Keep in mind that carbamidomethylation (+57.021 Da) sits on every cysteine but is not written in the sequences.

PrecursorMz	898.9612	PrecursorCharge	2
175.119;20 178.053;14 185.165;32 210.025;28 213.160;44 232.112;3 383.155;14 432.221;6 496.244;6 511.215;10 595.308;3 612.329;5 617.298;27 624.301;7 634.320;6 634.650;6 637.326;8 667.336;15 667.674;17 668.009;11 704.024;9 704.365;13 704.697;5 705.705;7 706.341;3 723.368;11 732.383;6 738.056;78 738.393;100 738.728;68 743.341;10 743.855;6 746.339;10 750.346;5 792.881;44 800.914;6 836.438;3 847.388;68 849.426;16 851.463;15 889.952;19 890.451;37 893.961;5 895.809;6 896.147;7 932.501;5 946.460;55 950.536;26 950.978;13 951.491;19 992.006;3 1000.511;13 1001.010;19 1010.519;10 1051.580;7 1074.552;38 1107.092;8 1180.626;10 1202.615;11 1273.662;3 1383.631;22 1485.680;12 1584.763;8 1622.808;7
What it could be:
1. VLVN[Ammonia-loss]DAQKVTEGQQER 75%
2. something unlisted 25%
Measured neutral mass: 1795.908 Da
Assigned peaks: 175.119 = y(1) | 185.165 = a(2) | 213.160 = b(2) | 383.155 = internal VN[Ammonia-loss]DA | 432.221 = y(3) | 595.308 = b(6) | 617.298 = y(5) | 637.326 = y(11)(2+) | 706.341 = b(7)-NH3 | 723.368 = b(7) | 743.341 = y(13)(2+) | 746.339 = y(6) | 792.881 = y(14)(2+) | 847.388 = y(7) | 849.426 = y(15)(2+) | 851.463 = b(8) | 889.952 = precursor-H2O(2+) | 890.451 = precursor-NH3(2+) | 946.460 = y(8) | 950.536 = b(9) | 1051.580 = b(10) | 1074.552 = y(9) | 1180.626 = b(11) | 1202.615 = y(10) | 1273.662 = y(11) | 1485.680 = y(13) | 1584.763 = y(14) | 1622.808 = b(15)

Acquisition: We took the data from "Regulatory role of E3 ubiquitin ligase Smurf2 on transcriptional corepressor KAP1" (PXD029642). Organism: Homo sapiens. Recorded for this sample: strain: HEK293T; material: cells; genotype: FLAG-KAP1 overexpression. Proteins were cut into peptides with trypsin. MS instrument: Q Exactive | fragmentation: HCD.